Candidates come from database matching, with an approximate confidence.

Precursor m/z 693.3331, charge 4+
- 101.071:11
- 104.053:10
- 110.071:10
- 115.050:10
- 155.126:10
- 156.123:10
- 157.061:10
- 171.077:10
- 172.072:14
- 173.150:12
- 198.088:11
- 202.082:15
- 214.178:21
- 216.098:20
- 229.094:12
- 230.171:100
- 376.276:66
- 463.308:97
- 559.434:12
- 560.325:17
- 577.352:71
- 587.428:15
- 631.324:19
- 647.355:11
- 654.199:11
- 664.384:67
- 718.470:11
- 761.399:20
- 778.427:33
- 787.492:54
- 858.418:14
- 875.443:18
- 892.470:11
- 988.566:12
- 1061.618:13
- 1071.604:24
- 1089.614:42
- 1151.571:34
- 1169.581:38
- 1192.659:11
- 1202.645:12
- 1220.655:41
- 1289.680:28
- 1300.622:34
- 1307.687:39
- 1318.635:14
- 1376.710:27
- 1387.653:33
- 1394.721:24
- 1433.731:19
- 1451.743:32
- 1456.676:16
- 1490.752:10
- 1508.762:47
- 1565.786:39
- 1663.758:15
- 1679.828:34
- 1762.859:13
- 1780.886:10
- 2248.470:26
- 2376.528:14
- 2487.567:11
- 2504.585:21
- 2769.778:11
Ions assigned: y1 +K[TMT6plex] 376.28, y2 +S 463.31, y3 +N 577.35, y4 +S 664.38, y5 +N 778.43, y6 +N 892.47, b1 +[TMT6plex]-K[TMT6plex] 587.43, b2 +M 718.47, b8 1318.64, b13 1663.76, y3-NH3 560.33, y4-NH3 647.36, y5-NH3 761.40, y6-NH3 875.44, b3-H3PO4 787.49, b6-H3PO4 988.57, b7-H3PO4 1089.61, b7-H2O 1169.58, b8-H3PO4 1220.66, b8-H2O 1300.62, b9-H3PO4 1307.69, b9-H2O 1387.65, b10-H3PO4 1394.72, b11-H3PO4 1451.74, b12-H3PO4 1508.76, b13-H3PO4 1565.79, b14-H3PO4 1679.83, b15-H3PO4 1780.89, a1 559.43, internal GG 115.05, internal GN 172.07, internal NT-H2O 198.09, internal NS 202.08, internal NT 216.10, internal NN 229.09, imm M 104.05, intact tag 230.17
Shortlist:
  [TMT6plex]-K[TMT6plex]MS[Phospho]GGSTMSSGGGNTNNSNSK[TMT6plex] 60%
  [TMT6plex]-K[TMT6plex]MSGGS[Phospho]TMSSGGGNTNNSNSK[TMT6plex] 35%
Protein: LIM domain-binding protein 1 (LDB1, Q86U70) | Location: 300-320 | Species: Homo sapiens

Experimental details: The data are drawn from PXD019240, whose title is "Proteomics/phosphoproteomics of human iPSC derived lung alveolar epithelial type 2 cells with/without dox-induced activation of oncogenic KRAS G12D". The sample derives from Homo sapiens. Sample conditions: strain: iPSC line with NKX2-1 GFP and SFTPC tdTomato reporters; material: iPSC-derived alveolar epithelial type 2 cells; genotype: doxycycline-inducible KRAS G12D in AAVS1; extract: phosphopeptide enrichment; tmt mix: doxycycline vs vehicle. Peptides were produced with trypsin as the protease. Instrument used: Q Exactive HF-X. Note that fragments of known charge are reported as if singly charged.